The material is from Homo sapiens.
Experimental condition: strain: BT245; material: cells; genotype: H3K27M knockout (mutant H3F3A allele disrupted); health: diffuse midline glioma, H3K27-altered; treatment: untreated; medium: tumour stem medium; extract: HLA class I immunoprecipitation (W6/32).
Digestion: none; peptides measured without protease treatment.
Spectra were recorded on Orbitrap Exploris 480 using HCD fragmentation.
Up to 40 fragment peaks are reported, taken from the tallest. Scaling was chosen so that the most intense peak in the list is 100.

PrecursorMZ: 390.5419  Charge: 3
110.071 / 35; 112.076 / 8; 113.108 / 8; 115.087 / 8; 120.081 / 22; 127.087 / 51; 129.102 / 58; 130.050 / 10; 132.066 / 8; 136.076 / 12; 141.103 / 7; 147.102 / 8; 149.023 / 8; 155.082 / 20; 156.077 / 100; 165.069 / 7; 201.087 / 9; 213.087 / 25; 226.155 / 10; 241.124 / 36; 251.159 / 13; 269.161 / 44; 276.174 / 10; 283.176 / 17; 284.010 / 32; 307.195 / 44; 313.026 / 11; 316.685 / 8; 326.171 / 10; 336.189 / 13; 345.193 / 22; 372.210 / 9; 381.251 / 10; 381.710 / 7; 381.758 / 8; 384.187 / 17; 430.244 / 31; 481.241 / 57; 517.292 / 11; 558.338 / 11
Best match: GPKFKMPDLH
Confidence in the match: 99%
Theoretical neutral mass: 1168.6063 Da | Precursor error: -2.1 ppm | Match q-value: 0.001 | Observed mass: 1168.604 Da | Order not fixed by the main ion series: G1-P2
Assignments: {"110.071": "immonium H", "120.081": "immonium F", "127.087": "a2", "155.082": "b2", "156.077": "y1", "213.087": "internal PD", "226.155": "internal PK", "241.124": "y4^2", "269.161": "y2", "283.176": "b3", "326.171": "internal PDL", "336.189": "b6-H2O^2", "345.193": "b6^2", "384.187": "y3", "430.244": "b4", "481.241": "y4", "558.338": "b5"}